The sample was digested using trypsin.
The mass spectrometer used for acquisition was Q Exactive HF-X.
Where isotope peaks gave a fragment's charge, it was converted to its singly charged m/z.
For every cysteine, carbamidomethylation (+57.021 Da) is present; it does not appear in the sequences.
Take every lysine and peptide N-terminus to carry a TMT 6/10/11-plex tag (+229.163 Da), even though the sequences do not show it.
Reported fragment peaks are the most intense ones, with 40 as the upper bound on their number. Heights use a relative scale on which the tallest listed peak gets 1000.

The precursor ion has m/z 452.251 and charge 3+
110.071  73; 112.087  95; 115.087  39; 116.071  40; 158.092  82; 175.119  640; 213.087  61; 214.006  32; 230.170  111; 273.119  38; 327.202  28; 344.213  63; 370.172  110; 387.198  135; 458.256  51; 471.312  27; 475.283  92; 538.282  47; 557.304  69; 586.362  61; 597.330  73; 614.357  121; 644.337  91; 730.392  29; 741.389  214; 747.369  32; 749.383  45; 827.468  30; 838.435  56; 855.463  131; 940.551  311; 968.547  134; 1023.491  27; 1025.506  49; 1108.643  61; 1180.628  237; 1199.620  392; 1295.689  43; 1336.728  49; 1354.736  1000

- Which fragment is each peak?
  1354.736 prec, 175.119 y1, 940.551 a7, 1180.628 b9, 741.389 y7, 387.198 y3, 968.547 b7, 855.463 b6, 614.357 b3, 230.170 cleaved tag, 370.172 y3-NH3, 112.087 immonium R-NH3, 644.337 y6, 158.092 y1-NH3, 597.330 b3-NH3, 557.304 y5, 344.213 b1, 213.087 int PD, 586.362 a3, 838.435 b6-NH3, 458.256 b2, 273.119 y2-NH3, 827.468 a6

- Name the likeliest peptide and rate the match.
  NNRPSGIPDR [99%]

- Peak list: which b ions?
  b1, b2, b3, b6, b7 and b9.

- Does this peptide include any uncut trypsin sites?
  The peptide contains none.

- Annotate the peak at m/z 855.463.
  The ion at m/z 855.463 is b6, corresponding to the first 6 residues (NNRPSG), charge 1+.